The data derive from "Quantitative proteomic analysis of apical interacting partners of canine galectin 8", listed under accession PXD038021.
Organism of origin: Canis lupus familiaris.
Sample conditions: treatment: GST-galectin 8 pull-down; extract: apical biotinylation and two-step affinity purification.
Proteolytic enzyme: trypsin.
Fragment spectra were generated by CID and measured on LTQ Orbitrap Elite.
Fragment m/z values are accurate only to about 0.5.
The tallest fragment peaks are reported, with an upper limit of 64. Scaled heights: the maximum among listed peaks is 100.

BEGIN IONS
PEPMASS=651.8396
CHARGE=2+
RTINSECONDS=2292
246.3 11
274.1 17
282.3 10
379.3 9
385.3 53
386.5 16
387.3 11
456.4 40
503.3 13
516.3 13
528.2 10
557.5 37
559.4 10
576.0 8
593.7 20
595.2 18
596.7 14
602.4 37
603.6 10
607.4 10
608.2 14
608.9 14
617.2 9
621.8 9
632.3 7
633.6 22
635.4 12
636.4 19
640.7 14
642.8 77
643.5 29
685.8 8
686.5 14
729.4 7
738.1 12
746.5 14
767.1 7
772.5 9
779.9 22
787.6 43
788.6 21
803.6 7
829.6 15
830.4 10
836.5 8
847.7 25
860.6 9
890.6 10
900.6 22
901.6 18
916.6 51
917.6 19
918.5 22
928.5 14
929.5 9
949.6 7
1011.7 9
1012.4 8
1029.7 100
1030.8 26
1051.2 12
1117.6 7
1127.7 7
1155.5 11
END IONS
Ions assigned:
385.3: y(3)+ +PLR
456.4: y(4)+ +A
557.5: y(5)+ +T
686.5: y(6)+ +E
787.6: y(7)+ +T
916.6: y(8)+ +E
1029.7: y(9)+ +I
602.4: y(10)++ +C[+71.0371]
274.1: b(2)+ +VC[+71.0371]
387.3: b(3)+ +I
516.3: b(4)+ +E
746.5: b(6)+ +TE
918.5: b(8)+ +TA
1011.7: y(9)-H2O+
729.4: b(6)-NH3+
829.6: b(7)-H2O+
900.6: b(8)-H2O+
246.3: a(2)+
642.8: parent-H2O++
788.6: y(7)+ 13C
830.4: b(7)-H2O+ 13C
917.6: y(8)+ 13C
1030.8: y(9)+ 13C
Putative peptide: VC[+71.0371]IETETAPLR (prob. 90%)
Mods: propionamide on C2 | Elemental formula: C55H95N15O19S | Calculated mass: 1301.6649 Da | Precursor mass error: -0.2 ppm | Matched intensity: 57% | Bond coverage: 8 of 10 | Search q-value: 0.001 | Protein: Leucine-rich repeat transmembrane protein FLRT3 (FLRT3, A0A8C0NFZ5) | Species: Canis lupus | Measured neutral mass: 1301.665 Da | Residues whose order the peaks leave open: P9-R11